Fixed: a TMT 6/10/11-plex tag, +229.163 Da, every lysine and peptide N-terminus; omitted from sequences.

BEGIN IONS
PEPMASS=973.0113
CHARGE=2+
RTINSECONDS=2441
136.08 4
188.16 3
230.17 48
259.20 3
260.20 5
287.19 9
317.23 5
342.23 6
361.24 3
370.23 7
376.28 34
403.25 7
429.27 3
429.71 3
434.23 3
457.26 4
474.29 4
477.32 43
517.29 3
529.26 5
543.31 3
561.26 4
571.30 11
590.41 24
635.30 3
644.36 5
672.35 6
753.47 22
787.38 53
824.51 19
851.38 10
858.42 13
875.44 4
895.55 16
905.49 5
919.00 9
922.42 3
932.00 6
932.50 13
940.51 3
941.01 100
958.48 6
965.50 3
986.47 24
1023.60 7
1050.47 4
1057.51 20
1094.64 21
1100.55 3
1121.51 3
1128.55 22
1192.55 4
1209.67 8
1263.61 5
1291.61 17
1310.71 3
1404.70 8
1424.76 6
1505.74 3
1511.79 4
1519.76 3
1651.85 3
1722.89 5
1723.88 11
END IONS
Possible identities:
1) GM[Oxidation]SNTDAQAAYITK (almost certain, 99%)
Theoretical neutral mass: 1944.0028 Da
Mass error: +2.7 ppm
Intensity explained: 81%
Source protein: Acyl-CoA binding protein 1, isoform A (Acbp1, Q9VLS4)
Residues: 65-78
Protein's organism: Drosophila melanogaster
Measured neutral mass: 1944.008 Da
Stretches of unproven order: none
Peak annotations: 136.08 [immonium Y] | 230.17 [tag ion] | 259.20 [a1] | 287.19 [b1] | 370.23 [b2-CH4SO] | 376.28 [y1] | 434.23 [b2] | 457.26 [b3-CH4SO] | 477.32 [y2] | 571.30 [b4-CH4SO] | 590.41 [y3] | 635.30 [b4] | 672.35 [b5-CH4SO] | 753.47 [y4] | 787.38 [b6-CH4SO] | 824.51 [y5] | 851.38 [b6] | 858.42 [b7-CH4SO] | 895.55 [y6] | 922.42 [b7] | 941.01 [parent-CH4SO++] | 986.47 [b8-CH4SO] | 1023.60 [y7] | 1050.47 [b8] | 1057.51 [b9-CH4SO] | 1094.64 [y8] | 1121.51 [b9] | 1128.55 [b10-CH4SO] | 1192.55 [b10] | 1209.67 [y9] | 1291.61 [b11-CH4SO] | 1310.71 [y10] | 1404.70 [b12-CH4SO] | 1424.76 [y11] | 1505.74 [b13-CH4SO] | 1511.79 [y12]

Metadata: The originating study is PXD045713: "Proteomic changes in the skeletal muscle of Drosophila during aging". Sample from Drosophila melanogaster. The sample: run type: fraction series; strain: w1118; material: thorax (skeletal muscle), male; mixed conditions: age 1 week and 8 weeks; fraction: 13. Digest: trypsin. Fragmentation by HCD; spectra measured on Orbitrap Fusion.